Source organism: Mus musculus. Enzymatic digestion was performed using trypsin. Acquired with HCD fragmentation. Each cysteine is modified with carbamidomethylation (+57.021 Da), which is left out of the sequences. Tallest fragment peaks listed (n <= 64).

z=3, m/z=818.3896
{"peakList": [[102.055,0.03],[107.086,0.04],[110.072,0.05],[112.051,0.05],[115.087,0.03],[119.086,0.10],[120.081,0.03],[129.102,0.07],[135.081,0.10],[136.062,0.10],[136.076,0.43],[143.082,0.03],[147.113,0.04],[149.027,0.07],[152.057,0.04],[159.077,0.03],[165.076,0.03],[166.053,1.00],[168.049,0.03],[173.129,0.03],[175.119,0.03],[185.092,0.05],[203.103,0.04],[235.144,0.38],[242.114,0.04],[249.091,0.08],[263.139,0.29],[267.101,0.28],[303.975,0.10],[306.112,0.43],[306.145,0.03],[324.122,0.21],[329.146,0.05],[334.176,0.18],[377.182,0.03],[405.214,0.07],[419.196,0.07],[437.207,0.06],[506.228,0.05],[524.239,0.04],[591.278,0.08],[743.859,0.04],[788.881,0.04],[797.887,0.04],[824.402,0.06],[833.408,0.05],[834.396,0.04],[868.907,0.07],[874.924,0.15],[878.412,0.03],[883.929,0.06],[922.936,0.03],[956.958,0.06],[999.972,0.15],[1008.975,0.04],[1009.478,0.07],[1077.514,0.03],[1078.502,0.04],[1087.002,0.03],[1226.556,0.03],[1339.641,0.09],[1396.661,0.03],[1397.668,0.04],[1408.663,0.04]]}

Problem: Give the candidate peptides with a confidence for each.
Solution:
  VYAAADPYHHTIGPTATYSIGTM(ox)	99%

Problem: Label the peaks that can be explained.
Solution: 166.053: y1; 267.101: y2; 324.122: y3; 437.207: y4; 524.239: y5; 263.139: b2; 334.176: b3; 405.214: b4; 591.278: b6; 1226.556: b11; 1339.641: b12; 1396.661: b13; 797.887: b15 2+; 833.408: b16 2+; 883.929: b17 2+; 1008.975: b19 2+; 102.055: y1-CH4SO; 203.103: y2-CH4SO; 249.091: y2-H2O; 306.112: y3-H2O; 419.196: y4-H2O; 506.228: y5-H2O; 922.936: y17-H2O 2+; 1087.002: y21-H2O 2+; 788.881: b15-H2O 2+; 824.402: b16-H2O 2+; 874.924: b17-H2O 2+; 999.972: b19-H2O 2+; 235.144: a2; 115.087: int. AA-CO; 143.082: int. AA; 159.077: int. GT; 306.145: int. YAA; 329.146: int. AAAD; 377.182: int. YAAA; 110.072: Imm-H; 136.076: Imm-Y; 1009.478: b19 2+ M+1; 1397.668: b13 M+1

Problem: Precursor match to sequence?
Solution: m/z calculated: 818.3862. Resulting error: +4.1 ppm.